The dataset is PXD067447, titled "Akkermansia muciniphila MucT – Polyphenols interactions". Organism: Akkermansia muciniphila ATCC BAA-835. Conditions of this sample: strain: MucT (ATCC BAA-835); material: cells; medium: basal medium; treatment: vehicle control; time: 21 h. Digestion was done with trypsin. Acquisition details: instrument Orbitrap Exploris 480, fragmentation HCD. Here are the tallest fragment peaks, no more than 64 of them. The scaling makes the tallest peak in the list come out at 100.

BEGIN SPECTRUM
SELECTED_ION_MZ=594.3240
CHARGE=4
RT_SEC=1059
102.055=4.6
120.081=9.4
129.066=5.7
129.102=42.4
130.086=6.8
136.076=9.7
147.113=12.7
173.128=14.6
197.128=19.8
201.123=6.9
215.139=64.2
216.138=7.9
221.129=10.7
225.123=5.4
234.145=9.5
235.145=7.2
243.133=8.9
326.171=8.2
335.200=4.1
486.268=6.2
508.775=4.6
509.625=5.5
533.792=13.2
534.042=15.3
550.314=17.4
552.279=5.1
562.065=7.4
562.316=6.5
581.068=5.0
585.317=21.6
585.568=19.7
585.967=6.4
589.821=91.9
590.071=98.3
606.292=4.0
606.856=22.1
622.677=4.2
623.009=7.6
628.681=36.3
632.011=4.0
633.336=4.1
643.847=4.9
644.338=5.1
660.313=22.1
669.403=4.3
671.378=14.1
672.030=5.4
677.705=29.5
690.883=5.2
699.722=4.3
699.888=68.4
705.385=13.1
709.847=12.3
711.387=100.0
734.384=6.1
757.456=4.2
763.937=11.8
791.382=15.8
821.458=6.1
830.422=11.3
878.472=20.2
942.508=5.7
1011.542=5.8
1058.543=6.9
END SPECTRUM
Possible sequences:
  EITFKNDKGEIIRPQAATGASK - 0.55
  EITFKNDKGEIIRPQAAAGTSK - 0.35
More than one peptide fits the precursor and some of the fragments.
What each peak is (best match): y(1) 147.113 | y(2) 234.145 | y(11)²⁺ 550.314 | y(12)²⁺ 606.856 | y(13)²⁺ 671.378 | y(14)²⁺ 699.888 | y(15)²⁺ 763.937 | y(15)³⁺ 509.625 | y(17)²⁺ 878.472 | y(18)³⁺ 628.681 | y(19)³⁺ 677.705 | y(20)³⁺ 711.387 | y(20)⁴⁺ 533.792 | y(21)⁴⁺ 562.065 | b(2) 243.133 | b(8)³⁺ 326.171 | b(14)²⁺ 821.458 | y(1)-H2O 129.102 | y(1)-NH3 130.086 | y(14)-H2O²⁺ 690.883 | b(2)-H2O 225.123 | a(1) 102.055 | a(2) 215.139 | parent-H2O⁴⁺ 589.821 | parent-NH3⁴⁺ 590.071 | int GA 129.066 | int KNDK 486.268 | immonium F 120.081 | y(20)⁴⁺ 13C 534.042 | y(21)⁴⁺ 13C 562.316